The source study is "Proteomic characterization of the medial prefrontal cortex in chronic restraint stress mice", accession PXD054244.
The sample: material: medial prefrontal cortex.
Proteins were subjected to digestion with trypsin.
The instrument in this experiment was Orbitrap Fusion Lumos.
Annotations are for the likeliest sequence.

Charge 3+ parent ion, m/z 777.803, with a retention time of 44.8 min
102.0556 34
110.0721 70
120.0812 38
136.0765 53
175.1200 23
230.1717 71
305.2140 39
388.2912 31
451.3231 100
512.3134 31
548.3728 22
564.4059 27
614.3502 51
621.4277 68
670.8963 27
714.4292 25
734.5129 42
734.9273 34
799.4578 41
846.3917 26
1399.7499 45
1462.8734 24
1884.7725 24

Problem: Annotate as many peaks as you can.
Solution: 102.0556 immonium E; 120.0812 immonium F; 305.2140 cleaved tag; 451.3231 y1; 512.3134 b4++; 564.4059 y2; 614.3502 b6++; 621.4277 y3; 670.8963 b7++; 734.5129 y4; 734.9273 b8++; 799.4578 b9++

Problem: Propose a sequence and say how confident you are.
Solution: {"[TMTpro]-K[TMTpro]DGNFGLQELGLK[TMTpro]": "99%"}

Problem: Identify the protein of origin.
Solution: Receptor tyrosine-protein kinase erbB-4 (Erbb4, Q61527), residues 125 to 137.

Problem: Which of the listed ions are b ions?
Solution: b4, b6, b7, b8 and b9.

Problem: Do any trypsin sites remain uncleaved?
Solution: 1 in total, after K1.